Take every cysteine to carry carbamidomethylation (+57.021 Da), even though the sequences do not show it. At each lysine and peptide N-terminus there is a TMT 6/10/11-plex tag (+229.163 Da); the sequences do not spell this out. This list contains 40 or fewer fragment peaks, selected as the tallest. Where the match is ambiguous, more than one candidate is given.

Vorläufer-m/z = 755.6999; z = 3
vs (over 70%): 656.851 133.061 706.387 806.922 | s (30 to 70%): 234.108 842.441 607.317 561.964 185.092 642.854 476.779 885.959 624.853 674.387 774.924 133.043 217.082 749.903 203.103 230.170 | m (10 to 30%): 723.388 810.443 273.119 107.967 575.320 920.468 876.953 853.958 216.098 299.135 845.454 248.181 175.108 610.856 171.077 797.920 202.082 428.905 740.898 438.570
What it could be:
#1 YSKDM[+15.9949]NVVSNASCTTN | very high, 99%
Mods: oxidation on M5 | Error: -1.8 ppm | Cleavages seen: 10 of 15 | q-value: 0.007 | Protein match: Glyceraldehyde-3-phosphate dehydrogenase (D7RF64) | Protein positions: 137-152 | Precursor neutral mass: 2264.078 Da | Termini: one end was not made by the enzyme | Order not shown by the fragments: Y1-D4, M5-N6, C13-T14
Peak assignments: 133.04 imm(C(cam)) | 133.06 y1 | 175.11 internal TT-CO | 185.09 internal TT-H2O | 202.08 internal SN | 203.10 internal TT | 216.10 y2-H2O | 217.08 y2-NH3 | 230.17 cleaved tag | 234.11 y2 | 273.12 internal SNA | 476.78 b4++ | 607.32 b6++ | 656.85 b7++ | 706.39 b8++ | 740.90 b9-H2O++ | 749.90 b9++ | 797.92 b10-H2O++ | 806.92 b10++ | 842.44 b11++ | 876.95 b12-H2O++ | 885.96 b12++

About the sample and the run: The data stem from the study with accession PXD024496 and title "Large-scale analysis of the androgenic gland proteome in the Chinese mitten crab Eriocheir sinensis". Taxonomy: Eriocheir sinensis. Experimental condition: material: androgenic gland. Enzyme used for proteolysis: trypsin. MS/MS on Q Exactive HF, fragmentation by HCD.